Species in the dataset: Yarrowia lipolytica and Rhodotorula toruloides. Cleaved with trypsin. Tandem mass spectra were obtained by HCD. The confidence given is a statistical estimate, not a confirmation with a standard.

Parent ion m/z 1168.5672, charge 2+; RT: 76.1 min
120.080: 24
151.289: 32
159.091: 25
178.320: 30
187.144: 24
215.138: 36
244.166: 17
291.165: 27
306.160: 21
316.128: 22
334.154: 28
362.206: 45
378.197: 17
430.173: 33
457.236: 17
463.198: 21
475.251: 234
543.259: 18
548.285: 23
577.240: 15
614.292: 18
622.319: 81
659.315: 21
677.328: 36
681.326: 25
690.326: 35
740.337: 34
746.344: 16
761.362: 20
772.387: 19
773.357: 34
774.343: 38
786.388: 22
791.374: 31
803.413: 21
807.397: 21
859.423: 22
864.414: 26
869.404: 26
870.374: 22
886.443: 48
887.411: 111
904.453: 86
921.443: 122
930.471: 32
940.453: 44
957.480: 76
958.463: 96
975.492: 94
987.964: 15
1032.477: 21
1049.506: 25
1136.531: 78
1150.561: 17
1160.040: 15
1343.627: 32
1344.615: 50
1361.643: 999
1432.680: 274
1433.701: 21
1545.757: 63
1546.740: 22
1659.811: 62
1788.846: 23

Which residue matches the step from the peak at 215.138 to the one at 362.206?
That is a gap of 147.068, so it matches phenylalanine (F) (residue mass 147.068).

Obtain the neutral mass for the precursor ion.
2335.120 Da, from (m/z − 1.00728) × 2.

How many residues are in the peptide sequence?
Peptide length = 22 residues.

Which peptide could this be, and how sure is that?
TLFWENLAPQSQGGGQFPSSGK 99%

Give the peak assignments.
y3 = 291.165; y4 = 378.197; y5 = 475.251; y6 = 622.319; y8 = 807.397; y9 = 864.414; y10 = 921.443; y11 = 1049.506; y12 = 1136.531; y14 = 1361.643; y14++ = 681.326; y15 = 1432.680; y16 = 1545.757; y17 = 1659.811; y18 = 1788.846; y19++ = 987.964; b2 = 215.138; b3 = 362.206; b4 = 548.285; b5 = 677.328; b6 = 791.374; b7 = 904.453; b8 = 975.492; y5-H2O = 457.236; y11-NH3 = 1032.477; y14-H2O = 1343.627; y14-NH3 = 1344.615; b5-H2O = 659.315; b6-H2O = 773.357; b6-NH3 = 774.343; b7-H2O = 886.443; b8-H2O = 957.480; b8-NH3 = 958.463; a2 = 187.144; int FW-CO = 306.160; int WE = 316.128; int FW = 334.154; int WEN = 430.173; int FWE = 463.198; int WENL = 543.259; int FWEN = 577.240; imm(F) = 120.080; imm(W) = 159.091

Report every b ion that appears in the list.
b2, b3, b4, b5, b6, b7 and b8.

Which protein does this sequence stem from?
Superoxide dismutase (FGENESH: predicted gene_8.193, A0A0K3CIK6, Rhodotorula toruloides), residues 103 to 124 (other genes whose proteins hold it: 3).